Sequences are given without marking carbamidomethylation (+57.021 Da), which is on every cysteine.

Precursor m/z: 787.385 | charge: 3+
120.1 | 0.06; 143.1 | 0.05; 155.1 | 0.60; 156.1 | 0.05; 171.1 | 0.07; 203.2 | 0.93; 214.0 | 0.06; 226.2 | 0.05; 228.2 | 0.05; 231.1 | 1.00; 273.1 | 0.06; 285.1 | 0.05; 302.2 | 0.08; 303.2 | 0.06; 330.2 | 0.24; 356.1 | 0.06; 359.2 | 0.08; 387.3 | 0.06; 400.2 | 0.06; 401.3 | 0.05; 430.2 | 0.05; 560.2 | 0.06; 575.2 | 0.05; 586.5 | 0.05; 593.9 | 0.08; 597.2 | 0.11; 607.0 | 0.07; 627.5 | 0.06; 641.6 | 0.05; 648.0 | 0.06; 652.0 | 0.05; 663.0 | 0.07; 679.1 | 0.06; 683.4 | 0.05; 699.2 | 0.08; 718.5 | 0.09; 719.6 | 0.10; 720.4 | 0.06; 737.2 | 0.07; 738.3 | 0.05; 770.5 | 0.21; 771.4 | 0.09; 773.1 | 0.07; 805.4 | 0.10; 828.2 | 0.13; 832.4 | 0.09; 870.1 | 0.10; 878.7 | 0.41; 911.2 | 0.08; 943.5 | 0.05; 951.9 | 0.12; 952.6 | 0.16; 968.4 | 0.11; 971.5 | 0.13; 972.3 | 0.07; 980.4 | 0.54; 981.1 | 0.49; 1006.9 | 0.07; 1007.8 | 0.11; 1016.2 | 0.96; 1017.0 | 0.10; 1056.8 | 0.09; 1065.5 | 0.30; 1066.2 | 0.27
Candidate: VMVAGFTDTSGTPKYNMGLSQR, probability 0.99
Mods: none
Calculated monoisotopic mass: 2359.1301 Da
Explained intensity: 58%
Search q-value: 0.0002
Ion assignments: 560.2 is y5 | 805.4 is y7 +NM | 968.4 is y8 +Y | 597.2 is y10++ +PK | 719.6 is y13++ +SGT | 770.5 is y14++ +T | 828.2 is y15++ +D | 878.7 is y16++ +T | 951.9 is y17++ +F | 980.4 is y18++ +G | 1016.2 is y19++ +A | 1065.5 is y20++ +V | 231.1 is b2 +VM | 330.2 is b3 +V | 285.1 is y2-H2O | 971.5 is y18-H2O++ | 575.2 is b12-H2O++ | 203.2 is a2 | 302.2 is a3 | 120.1 is Imm-F

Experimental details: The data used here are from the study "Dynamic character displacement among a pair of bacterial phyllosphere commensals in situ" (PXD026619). The study's record names Rhizobium sp. Leaf68 and Sphingomonas sp. Leaf257. The protein sample was treated with trypsin for digestion. MS/MS on Orbitrap Fusion, fragmentation by HCD. Fragment masses are of low resolution, good to about 0.5 m/z.